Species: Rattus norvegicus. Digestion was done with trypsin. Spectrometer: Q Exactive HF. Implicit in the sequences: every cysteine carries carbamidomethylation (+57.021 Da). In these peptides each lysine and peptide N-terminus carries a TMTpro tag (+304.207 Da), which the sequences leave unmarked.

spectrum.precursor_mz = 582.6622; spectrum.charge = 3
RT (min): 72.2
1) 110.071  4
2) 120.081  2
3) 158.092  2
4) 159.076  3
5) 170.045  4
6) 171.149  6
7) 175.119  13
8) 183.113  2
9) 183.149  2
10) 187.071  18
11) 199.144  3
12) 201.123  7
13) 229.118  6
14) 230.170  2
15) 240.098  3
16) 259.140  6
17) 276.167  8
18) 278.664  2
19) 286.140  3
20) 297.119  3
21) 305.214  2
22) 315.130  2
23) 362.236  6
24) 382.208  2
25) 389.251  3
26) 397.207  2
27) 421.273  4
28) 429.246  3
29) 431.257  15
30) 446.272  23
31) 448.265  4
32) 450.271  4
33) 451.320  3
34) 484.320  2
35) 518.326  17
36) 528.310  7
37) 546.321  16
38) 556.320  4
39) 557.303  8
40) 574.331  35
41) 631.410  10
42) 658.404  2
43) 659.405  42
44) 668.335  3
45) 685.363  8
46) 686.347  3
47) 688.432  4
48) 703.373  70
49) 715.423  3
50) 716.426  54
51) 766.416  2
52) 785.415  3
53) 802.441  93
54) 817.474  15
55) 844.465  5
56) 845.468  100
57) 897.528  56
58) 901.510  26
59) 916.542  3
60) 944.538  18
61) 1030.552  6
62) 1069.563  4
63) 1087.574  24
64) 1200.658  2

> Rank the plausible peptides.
{"GSPLGEVVEQGLTR": "99%"}

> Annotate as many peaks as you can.
y1 (175.119) | y2 (276.167) | y3 (389.251) | y4 (446.272) | y5 (574.331) | y6 (703.373) | y7 (802.441) | y8 (901.510) | y9 (1030.552) | y10 (1087.574) | y11 (1200.658) | b1 (362.236) | b3 (546.321) | b4 (659.405) | b5 (716.426) | b6 (845.468) | b7 (944.538) | y1-NH3 (158.092) | y2-NH3 (259.140) | y4-NH3 (429.246) | y5-H2O (556.320) | y5-NH3 (557.303) | y5-H2O(2+) (278.664) | y6-H2O (685.363) | y6-NH3 (686.347) | y7-NH3 (785.415) | y10-H2O (1069.563) | b2-H2O (431.257) | b3-H2O (528.310) | a2 (421.273) | a3 (518.326) | a4 (631.410) | a5 (688.432) | a6 (817.474) | a7 (916.542) | int(GE-CO) (159.076) | int(VV-CO) (171.149) | int(GE) (187.071) | int(VV) (199.144) | int(EV-CO) (201.123) | int(EV) (229.118) | int(GEV) (286.140) | int(EQG-H2O) (297.119) | int(EQG) (315.130) | int(PLGE) (397.207) | tag ion (305.214)